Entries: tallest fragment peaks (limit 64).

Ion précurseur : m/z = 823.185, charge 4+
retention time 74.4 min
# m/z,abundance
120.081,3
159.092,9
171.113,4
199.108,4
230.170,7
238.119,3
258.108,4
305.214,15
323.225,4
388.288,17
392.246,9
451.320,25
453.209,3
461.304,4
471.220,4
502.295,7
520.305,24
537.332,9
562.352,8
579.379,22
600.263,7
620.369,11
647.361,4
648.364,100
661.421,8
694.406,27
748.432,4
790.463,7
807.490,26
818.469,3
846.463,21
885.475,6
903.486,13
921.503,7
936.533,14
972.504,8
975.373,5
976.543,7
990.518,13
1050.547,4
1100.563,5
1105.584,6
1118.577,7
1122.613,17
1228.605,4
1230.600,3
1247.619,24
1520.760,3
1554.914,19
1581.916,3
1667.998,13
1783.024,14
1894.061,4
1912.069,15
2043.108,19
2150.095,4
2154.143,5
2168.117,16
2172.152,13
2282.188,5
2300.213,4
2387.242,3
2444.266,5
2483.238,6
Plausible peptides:
#1 [TMTpro]-SQQPTGSQEMEDLK[TMTpro]WELDQK[TMTpro]	near certain
Calculated monoisotopic mass: 3288.7118 Da
Share of listed intensity explained: 87%
Bond coverage: 18 of 19
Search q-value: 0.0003
Protein's organism: Rattus norvegicus
Neutral mass: 3288.711 Da
Residues the ladder does not order: P4-T5
Labelled peaks:
159.09	W immonium
171.11	internal PT-28
199.11	internal PT
258.11	internal QE
305.21	cleaved tag
392.25	b1
451.32	y1
471.22	internal PTGSQ
502.30	b2-18
520.31	b2
562.35	y2-17
579.38	y2
600.26	internal PTGSQE
620.37	a3
648.36	b3
661.42	internal DLK[TMTpro]
694.41	y3
748.43	internal K[TMTpro]WE
790.46	y4-17
807.49	y4
818.47	a5
846.46	b5
885.48	b6-18
903.49	b6
936.53	y5
972.50	b7-18
990.52	b7
1100.56	b8-18
1105.58	y6-17
1118.58	b8
1122.61	y6
1230.60	b9-17
1247.62	b9
1554.91	y7
1668.00	y8
1783.02	y9
1894.06	y10-18
1912.07	y10
2043.11	y11
2150.10	b14-18
2154.14	y12-18
2168.12	b14
2172.15	y12
2282.19	y13-18
2300.21	y13
2387.24	y14
2444.27	y15
2483.24	b16

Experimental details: Species: Rattus norvegicus. Recorded for this sample: material: hippocampus; time: young adult (8 weeks old at start); tmt mix: ethanol gavage and water gavage rats; fraction: 20. Cleavage enzyme: trypsin. Spectrometer: Q Exactive HF.